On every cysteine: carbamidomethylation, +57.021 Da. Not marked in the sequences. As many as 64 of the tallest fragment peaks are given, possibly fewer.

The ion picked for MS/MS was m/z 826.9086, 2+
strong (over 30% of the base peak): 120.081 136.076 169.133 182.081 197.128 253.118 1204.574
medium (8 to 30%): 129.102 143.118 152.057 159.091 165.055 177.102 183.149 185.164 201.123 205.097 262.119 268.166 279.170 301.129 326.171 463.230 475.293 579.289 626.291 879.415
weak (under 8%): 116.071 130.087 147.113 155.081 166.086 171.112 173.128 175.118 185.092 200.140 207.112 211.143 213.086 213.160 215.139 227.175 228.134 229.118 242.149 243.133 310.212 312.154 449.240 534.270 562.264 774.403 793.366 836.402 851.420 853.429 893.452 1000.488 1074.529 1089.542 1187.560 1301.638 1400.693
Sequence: GFFNIYHPLDPVAY
P(correct): 99%
Molecular formula: C82H109N17O20; Monoisotopic mass: 1651.8035 Da; From protein: SEC23-interacting protein (Sec23ip, Q6NZC7); Protein positions: 814-827; Protein's organism: Mus musculus; Neutral mass: 1651.803 Da
Identified fragments:
120.081 → F immonium
136.076 → Y immonium
143.118 → int(VA-CO)
169.133 → int(PV-CO)
171.112 → int(VA)
177.102 → a2
182.081 → y1
183.149 → int(PL-CO)
185.092 → int(DP-CO)
197.128 → int(PV)
200.140 → int(NI-CO)
201.123 → int(LD-CO)
205.097 → b2
211.143 → int(PL)
213.086 → int(DP)
228.134 → int(NI)
229.118 → int(LD)
253.118 → y2
262.119 → int(FN)
268.166 → int(PVA)
301.129 → int(YH)
312.154 → int(DPV)
326.171 → int(PLD)
449.240 → y4
463.230 → int(HPLD)
562.264 → b5-NH3
579.289 → b5
774.403 → y7
851.420 → a7
879.415 → b7
893.452 → y8-H2O
1074.529 → y9
1089.542 → b9
1187.560 → b10-NH3
1204.574 → b10
1301.638 → b11
1400.693 → b12

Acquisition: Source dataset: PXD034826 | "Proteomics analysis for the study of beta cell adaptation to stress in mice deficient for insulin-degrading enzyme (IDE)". Sample organism: Mus musculus. Conditions of this sample: strain: NOD; material: pancreatic islets. Proteolysis was carried out with trypsin. Spectrometer: timsTOF. Charge deconvolution was applied to those fragments whose charge was readable.